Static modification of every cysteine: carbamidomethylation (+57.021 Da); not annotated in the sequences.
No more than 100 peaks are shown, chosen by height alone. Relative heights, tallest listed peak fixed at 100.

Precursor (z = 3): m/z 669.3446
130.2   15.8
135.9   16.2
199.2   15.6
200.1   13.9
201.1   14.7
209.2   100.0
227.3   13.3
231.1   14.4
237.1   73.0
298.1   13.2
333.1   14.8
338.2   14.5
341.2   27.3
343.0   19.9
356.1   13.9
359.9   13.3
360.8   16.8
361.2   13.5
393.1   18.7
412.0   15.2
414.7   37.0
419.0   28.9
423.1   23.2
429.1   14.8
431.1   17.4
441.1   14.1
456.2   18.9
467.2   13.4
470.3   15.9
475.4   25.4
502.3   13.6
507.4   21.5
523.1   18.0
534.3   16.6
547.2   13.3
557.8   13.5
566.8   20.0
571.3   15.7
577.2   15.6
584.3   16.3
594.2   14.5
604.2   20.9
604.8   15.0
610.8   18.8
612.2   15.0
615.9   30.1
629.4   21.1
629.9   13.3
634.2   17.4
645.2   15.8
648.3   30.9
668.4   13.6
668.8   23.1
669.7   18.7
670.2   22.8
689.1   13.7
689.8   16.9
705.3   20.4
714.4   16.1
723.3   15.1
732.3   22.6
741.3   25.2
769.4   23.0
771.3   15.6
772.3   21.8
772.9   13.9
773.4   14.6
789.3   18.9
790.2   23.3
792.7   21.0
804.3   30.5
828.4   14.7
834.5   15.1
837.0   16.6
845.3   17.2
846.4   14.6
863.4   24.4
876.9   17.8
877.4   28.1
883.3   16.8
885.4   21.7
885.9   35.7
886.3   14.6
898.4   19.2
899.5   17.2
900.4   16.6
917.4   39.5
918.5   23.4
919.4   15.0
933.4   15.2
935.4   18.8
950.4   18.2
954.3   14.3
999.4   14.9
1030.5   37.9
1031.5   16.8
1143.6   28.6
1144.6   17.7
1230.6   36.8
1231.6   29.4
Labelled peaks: 604.2 (y4), 732.3 (y5 +Q), 917.4 (y7 +NA), 1030.5 (y8 +I), 1143.6 (y9 +I), 1230.6 (y10 +S), 615.9 (y10(2+)), 772.3 (y13(2+) +ANQ), 837.0 (y14(2+) +E), 885.9 (y15(2+) +P), 237.1 (b2 +HV), 534.3 (b5 +PEA), 648.3 (b6 +N), 863.4 (b8 +QS), 845.3 (b8-H2O), 209.2 (a2), 918.5 (y7 M+1), 1031.5 (y8 M+1), 1144.6 (y9 M+1), 1231.6 (y10 M+1)
Peptide call: HVPEANQSIINAQWDRK, 99%
PTMs: none | Calculated mass: 2005.0130 Da | Backbone bonds with an ion: 11 of 16 | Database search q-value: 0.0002 | Protein: D-3-phosphoglycerate dehydrogenase (Tery_4196, Q10X24) | Protein positions: 114-130 | Protein's organism: Trichodesmium erythraeum | Precursor neutral mass: 2005.012 Da | Residues whose order the peaks leave open: H1-V2, N11-A12, W14-K17

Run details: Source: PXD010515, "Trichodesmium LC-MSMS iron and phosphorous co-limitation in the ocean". Species of origin: Trichodesmium erythraeum IMS101. Sample details: strain: IMS101. Proteins were cut into peptides with trypsin. These spectra were measured on Orbitrap Fusion. Fragments were measured at unit resolution, so match them within 0.5 m/z.